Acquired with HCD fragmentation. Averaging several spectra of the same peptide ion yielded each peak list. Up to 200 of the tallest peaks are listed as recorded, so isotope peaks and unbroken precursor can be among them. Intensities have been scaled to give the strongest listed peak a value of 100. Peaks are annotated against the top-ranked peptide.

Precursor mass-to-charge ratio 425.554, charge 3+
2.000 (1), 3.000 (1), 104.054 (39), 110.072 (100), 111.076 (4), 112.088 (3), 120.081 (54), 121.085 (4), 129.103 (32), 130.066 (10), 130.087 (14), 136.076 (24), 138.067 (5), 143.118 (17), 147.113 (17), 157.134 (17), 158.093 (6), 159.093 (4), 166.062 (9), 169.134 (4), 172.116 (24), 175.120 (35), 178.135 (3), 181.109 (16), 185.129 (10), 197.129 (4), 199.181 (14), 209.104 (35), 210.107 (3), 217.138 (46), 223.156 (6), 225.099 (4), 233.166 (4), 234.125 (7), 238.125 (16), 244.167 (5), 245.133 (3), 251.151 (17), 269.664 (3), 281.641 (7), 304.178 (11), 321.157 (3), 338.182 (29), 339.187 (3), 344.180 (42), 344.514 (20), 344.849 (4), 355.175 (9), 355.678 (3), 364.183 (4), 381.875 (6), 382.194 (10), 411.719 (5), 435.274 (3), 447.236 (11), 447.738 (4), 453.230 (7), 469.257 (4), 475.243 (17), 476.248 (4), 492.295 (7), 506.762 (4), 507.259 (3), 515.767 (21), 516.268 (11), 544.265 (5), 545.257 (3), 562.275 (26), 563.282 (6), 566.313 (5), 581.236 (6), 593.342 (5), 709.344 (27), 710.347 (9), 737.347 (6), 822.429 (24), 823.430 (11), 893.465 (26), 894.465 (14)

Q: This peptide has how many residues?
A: Residue count: 10.

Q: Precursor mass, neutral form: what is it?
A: The neutral mass is 1273.640 Da, from (m/z − 1.00728) × 3.

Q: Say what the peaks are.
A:
ion	m/z
y1	175.120
y2	338.182
y3	475.243
y3(2+)	238.125
y4	562.275
y4(2+)	281.641
y5	709.344
y5(2+)	355.175
y6	822.429
y6(2+)	411.719
y7	893.465
y7(2+)	447.236
y8(2+)	515.767
y8(3+)	344.180
y9(3+)	381.875
b2	245.133
b3	382.194
b4	453.230
b5	566.313
y1-17	158.093
y2-17	321.157
y4-18	544.265
y8-18(2+)	506.762
b3-18	364.183
a2	217.138
internal AL-28	157.134
internal HA-28	181.109
internal AL	185.129
internal HA	209.104
internal LH-28	223.156
internal SH	225.099
internal LH	251.151
internal LHAL	435.274
internal HALF	469.257
imm. M	104.054
imm. H	110.072
imm. R-17	112.088
imm. F	120.081
imm. Y	136.076
imm. H M+1	111.076
imm. F M+1	121.085
internal HA M+1	210.107
y2 M+1	339.187
y8(3+) M+1	344.514
y8(3+) M+2	344.849
y5(2+) M+1	355.678
y7(2+) M+1	447.738
y3 M+1	476.248
y8-18(2+) M+1	507.259
y8(2+) M+1	516.268
y4 M+1	563.282
y5 M+1	710.347
y6 M+1	823.430
y7 M+1	894.465

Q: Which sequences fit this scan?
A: MLHALFSHYR 99%